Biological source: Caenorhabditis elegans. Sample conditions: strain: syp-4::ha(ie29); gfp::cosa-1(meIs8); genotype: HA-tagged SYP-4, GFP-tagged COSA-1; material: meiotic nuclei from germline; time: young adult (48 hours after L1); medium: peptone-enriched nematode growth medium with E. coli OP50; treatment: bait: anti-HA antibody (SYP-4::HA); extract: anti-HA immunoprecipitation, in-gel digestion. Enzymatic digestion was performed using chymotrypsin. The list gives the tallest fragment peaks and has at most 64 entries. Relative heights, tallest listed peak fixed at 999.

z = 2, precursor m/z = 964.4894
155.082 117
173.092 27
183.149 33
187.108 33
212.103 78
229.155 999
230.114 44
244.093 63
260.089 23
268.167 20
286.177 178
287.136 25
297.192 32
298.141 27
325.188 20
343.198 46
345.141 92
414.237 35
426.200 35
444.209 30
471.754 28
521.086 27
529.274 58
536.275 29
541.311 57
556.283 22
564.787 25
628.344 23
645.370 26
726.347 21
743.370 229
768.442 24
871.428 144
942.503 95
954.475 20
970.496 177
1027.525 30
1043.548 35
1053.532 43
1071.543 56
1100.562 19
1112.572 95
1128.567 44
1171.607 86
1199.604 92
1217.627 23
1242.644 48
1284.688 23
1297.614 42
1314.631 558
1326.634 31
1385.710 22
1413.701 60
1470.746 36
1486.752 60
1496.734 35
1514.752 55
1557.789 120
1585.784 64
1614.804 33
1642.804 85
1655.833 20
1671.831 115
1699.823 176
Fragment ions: y2 (229.155), y3 (286.177), y4 (343.198), y5 (414.237), b3 (260.089), b5 (529.274), b6 (628.344), b7 (743.370), b8 (871.428), b9 (970.496), b10 (1071.543), b10++ (536.275), b11 (1128.567), b11++ (564.787), b12 (1199.604), b13 (1314.631), b14 (1413.701), b15 (1514.752), b16 (1585.784), b17 (1642.804), b18 (1699.823), y3-H2O (268.167), y4-H2O (325.188), b7-NH3 (726.347), b10-H2O (1053.532), b13-NH3 (1297.614), b15-H2O (1496.734), a9 (942.503), a10 (1043.548), a12 (1171.607), a14 (1385.710), a15 (1486.752), a16 (1557.789), a17 (1614.804), a18 (1671.831), GP internal (155.082), TA internal (173.092), GGP internal (212.103), TGA internal (230.114), DQ internal (244.093), TAGG internal (287.136), TGAD internal (345.141), DQVT internal (444.209)
Sequence: SDGLRVDQVTGADVTAGGPL
Match confidence: confident
Modified residues: none; Mass error: -0.2 ppm; Explained intensity: 86%; Cleavages seen: 15 of 19; Species: Caenorhabditis elegans; Measured neutral mass: 1926.964 Da; Residues the ladder does not order: S1-G3, L4-R5, P19-L20